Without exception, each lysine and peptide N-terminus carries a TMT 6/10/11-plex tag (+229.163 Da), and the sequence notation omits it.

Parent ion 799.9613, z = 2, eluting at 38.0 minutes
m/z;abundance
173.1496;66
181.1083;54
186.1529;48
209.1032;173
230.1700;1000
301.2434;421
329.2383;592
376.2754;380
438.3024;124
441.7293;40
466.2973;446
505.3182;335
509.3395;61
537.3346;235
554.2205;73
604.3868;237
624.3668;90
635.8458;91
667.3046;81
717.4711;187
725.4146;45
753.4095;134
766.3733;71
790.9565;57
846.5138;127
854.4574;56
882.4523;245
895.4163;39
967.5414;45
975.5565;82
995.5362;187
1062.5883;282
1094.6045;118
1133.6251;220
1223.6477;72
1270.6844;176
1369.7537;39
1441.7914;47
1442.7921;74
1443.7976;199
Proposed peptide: VHASEELVEK (prob. 99%)
Calculated monoisotopic mass: 1597.9081 Da
Explained intensity: 90%
Bond coverage: 9 of 9
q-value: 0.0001
Protein: General odorant-binding protein 99b (Obp99b, Q9VAI6)
Protein positions: 44-53
Organism: Drosophila melanogaster
Stretches of unproven order: none
Ions assigned: 376.2754 = y(1); 505.3182 = y(2); 604.3868 = y(3); 717.4711 = y(4); 846.5138 = y(5); 975.5565 = y(6); 1062.5883 = y(7); 1133.6251 = y(8); 1270.6844 = y(9); 635.8458 = y(9)++; 329.2383 = b(1); 466.2973 = b(2); 537.3346 = b(3); 624.3668 = b(4); 753.4095 = b(5); 882.4523 = b(6); 441.7293 = b(6)++; 995.5362 = b(7); 1094.6045 = b(8); 1223.6477 = b(9); 301.2434 = a(1); 438.3024 = a(2); 509.3395 = a(3); 725.4146 = a(5); 854.4574 = a(6); 967.5414 = a(7); 790.9565 = p-H2O++; 181.1083 = int HA-CO; 209.1032 = int HA; 230.1700 = whole tag

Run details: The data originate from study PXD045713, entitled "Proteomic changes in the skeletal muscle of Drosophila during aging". The sample under study is from Drosophila melanogaster. Conditions of this sample: run type: fraction series; strain: w1118; material: thorax (skeletal muscle), male; mixed conditions: age 1 week and 8 weeks; fraction: 6. The protein sample was treated with trypsin for digestion. Spectra from Orbitrap Fusion, fragmentation method HCD.